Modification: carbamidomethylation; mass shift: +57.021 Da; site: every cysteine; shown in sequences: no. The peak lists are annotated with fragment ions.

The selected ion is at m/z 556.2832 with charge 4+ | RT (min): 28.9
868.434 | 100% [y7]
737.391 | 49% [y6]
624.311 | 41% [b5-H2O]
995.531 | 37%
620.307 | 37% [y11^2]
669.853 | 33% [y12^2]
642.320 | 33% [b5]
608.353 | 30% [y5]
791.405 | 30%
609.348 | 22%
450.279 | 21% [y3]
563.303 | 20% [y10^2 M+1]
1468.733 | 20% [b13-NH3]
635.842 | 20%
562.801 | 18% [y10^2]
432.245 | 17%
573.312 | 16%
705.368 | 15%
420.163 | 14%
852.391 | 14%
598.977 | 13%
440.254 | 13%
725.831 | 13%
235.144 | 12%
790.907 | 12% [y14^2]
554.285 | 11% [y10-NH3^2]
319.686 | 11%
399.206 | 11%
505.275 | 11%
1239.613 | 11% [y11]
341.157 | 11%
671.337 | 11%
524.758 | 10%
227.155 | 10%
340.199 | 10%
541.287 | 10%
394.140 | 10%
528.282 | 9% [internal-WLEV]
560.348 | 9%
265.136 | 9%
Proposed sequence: EKPTWLEVDAGKMEGTFKR, 90%
Elemental formula: C99H156N26O30S | Monoisotopic mass: 2221.1201 Da | Intensity explained: 56% | Bond coverage: 8 of 18 | Taxon: Escherichia coli | Measured neutral mass: 2221.104 Da | Order not shown by the fragments: E1-W5, L6-E7, A10-K12, G15-T16, F17-R19

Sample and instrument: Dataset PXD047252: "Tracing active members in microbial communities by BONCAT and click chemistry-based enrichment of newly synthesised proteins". The study's record names Saccharomyces cerevisiae and Escherichia coli str. K-12 substr. W3110. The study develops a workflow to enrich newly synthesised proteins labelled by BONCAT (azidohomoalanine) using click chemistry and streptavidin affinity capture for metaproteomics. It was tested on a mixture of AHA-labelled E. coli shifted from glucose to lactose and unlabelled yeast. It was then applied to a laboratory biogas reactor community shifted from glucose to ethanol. Sample details: extract: newly synthesised protein eluate (amino acid-blocked streptavidin beads). Peptides were generated by digestion with trypsin. Acquisition was done on Bruker Daltonics timsTOF series.